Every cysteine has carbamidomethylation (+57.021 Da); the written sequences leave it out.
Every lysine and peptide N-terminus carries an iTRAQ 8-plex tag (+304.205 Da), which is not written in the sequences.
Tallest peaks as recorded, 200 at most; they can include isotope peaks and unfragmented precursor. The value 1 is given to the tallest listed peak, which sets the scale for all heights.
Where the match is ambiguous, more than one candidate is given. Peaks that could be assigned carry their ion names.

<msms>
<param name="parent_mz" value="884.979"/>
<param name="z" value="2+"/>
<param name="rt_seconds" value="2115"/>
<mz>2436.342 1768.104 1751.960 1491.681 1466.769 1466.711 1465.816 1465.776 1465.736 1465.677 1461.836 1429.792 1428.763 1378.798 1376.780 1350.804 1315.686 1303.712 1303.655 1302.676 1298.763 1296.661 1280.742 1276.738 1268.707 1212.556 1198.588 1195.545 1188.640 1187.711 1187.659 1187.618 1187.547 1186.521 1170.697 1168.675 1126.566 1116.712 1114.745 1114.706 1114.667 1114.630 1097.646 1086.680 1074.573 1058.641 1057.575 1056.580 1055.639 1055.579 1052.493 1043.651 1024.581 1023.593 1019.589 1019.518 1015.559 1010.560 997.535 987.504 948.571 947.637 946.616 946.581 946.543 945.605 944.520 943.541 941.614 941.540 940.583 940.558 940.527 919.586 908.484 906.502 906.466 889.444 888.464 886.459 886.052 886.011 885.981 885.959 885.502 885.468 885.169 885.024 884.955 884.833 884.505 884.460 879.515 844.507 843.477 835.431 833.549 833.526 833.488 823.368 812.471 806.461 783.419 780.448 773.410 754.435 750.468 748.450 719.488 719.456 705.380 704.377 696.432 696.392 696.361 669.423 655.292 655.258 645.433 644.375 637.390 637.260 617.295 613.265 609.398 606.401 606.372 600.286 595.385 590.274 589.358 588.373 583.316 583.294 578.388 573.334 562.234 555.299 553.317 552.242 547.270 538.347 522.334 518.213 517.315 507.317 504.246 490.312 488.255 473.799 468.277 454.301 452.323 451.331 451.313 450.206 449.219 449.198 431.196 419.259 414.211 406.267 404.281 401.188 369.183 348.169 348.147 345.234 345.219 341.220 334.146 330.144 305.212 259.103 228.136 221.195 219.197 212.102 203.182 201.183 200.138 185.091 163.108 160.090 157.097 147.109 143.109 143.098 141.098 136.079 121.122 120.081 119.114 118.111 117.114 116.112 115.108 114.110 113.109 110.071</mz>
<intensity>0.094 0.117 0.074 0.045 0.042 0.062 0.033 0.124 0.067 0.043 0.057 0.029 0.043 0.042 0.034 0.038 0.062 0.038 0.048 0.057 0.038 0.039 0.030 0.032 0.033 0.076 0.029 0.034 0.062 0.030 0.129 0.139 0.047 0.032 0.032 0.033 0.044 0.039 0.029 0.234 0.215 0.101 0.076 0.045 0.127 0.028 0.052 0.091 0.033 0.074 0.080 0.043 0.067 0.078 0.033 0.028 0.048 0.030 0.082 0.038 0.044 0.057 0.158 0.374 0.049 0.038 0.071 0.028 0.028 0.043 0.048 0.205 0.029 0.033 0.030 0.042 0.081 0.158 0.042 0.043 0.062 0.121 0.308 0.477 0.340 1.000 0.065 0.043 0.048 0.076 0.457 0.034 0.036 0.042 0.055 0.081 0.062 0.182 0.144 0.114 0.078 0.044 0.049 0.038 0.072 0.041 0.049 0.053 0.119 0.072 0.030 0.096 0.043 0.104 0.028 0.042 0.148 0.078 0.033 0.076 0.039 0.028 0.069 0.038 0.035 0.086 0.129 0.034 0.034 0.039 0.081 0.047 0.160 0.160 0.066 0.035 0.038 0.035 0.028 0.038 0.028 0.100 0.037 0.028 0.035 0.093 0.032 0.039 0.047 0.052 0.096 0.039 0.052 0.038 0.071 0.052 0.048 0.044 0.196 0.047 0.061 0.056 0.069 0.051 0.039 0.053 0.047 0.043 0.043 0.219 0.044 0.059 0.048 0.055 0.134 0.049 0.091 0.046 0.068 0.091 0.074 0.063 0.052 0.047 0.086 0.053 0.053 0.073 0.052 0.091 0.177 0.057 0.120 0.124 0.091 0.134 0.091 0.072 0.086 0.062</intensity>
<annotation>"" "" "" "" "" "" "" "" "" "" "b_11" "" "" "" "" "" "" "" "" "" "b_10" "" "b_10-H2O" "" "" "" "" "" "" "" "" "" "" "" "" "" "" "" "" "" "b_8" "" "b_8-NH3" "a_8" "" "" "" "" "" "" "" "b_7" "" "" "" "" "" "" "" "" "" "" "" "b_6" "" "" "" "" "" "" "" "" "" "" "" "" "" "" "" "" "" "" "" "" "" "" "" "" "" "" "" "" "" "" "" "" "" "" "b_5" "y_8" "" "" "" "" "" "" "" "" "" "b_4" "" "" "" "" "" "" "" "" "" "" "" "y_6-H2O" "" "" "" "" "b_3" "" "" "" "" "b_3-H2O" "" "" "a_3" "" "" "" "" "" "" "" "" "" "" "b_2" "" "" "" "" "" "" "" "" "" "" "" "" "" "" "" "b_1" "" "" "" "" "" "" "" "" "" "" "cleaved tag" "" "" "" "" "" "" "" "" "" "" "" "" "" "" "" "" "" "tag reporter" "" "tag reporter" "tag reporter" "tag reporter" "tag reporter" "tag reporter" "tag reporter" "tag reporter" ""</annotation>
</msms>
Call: TTVINLPAPSYTMG [very high, 99%]
Calculated monoisotopic mass: 1767.9384 Da
Intensity explained: 16%
Bond coverage: 10 of 13
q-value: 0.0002
Measured neutral mass: 1767.943 Da
Order not shown by the fragments: P9-S10, T12-G14
Probable second peptide in the scan: YDLSVDEAVELGR (2+, m/z 885.47): y_5 (573.334) | y_7 (773.410) | b_4 (783.419) | y_9 (987.504) | y_11 (1187.618) | b_9 (1296.661)

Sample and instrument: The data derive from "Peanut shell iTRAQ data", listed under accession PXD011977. The sample was prepared from Arachis hypogaea. Sample details: run type: fraction series; material: shell; extract: high-pH reversed-phase peptide fraction; itraq channels: mixed treatment conditions. The sample was digested using trypsin. The measurements were made on TripleTOF 5600.